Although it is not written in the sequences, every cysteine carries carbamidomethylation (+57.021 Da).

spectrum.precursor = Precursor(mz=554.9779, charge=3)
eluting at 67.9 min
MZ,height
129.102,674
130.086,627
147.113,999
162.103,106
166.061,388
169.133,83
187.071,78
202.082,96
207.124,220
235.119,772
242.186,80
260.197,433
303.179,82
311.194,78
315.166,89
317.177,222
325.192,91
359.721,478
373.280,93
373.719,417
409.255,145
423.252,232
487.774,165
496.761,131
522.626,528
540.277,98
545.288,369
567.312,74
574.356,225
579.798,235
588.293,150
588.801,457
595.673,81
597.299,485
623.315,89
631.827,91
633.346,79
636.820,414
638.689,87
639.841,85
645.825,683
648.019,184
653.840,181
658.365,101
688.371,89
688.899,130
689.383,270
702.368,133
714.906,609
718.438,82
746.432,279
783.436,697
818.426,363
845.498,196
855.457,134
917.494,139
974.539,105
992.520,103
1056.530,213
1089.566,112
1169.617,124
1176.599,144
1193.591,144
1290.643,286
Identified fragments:
y1 +K	147.11
y2 +L	260.20
y3 +L	373.28
y5 +SN	574.36
y6 +D	689.38
y7 +E	818.43
y8 +V	917.49
y11++ +REL	658.37
y12++ +I	714.91
y13++ +H	783.44
y13+++	522.63
b2 +PH	235.12
b5 +IRE	633.35
b5++	317.18
b6 +L	746.43
b6++	373.72
b7 +V	845.50
b7++	423.25
b8 +E	974.54
b8++	487.77
b9 +D	1089.57
b9++	545.29
b10 +S	1176.60
b10++	588.80
b11 +N	1290.64
b11++	645.83
b12++ +L	702.37
y1-H2O	129.10
y1-NH3	130.09
y2-H2O	242.19
b10-H2O++	579.80
b11-H2O++	636.82
a2	207.12
a6	718.44
SN internal	202.08
SNL internal	315.17
Best hit: PHIRELVEDSNLLK (99%)
Share of listed intensity explained: 73%
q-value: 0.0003
Source protein: Proteasome activator complex subunit 3 isoform X1 (LOC113498463, A0A7E5W0X8)
Protein positions: 121-134
Neutral mass: 1661.912 Da
Order not shown by the fragments: R4-E5

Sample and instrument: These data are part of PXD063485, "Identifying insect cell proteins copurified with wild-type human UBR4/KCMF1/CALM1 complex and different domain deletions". The analysed material came from Trichoplusia ni. The sample: strain: High Five cells; material: purified recombinant human UBR4/KCMF1/CALM1 complex with copurified insect proteins; extract: HisTrap affinity and size-exclusion purification. Enzymatic digestion was performed using trypsin. Fragmentation: HCD; instrument: Orbitrap Exploris 480.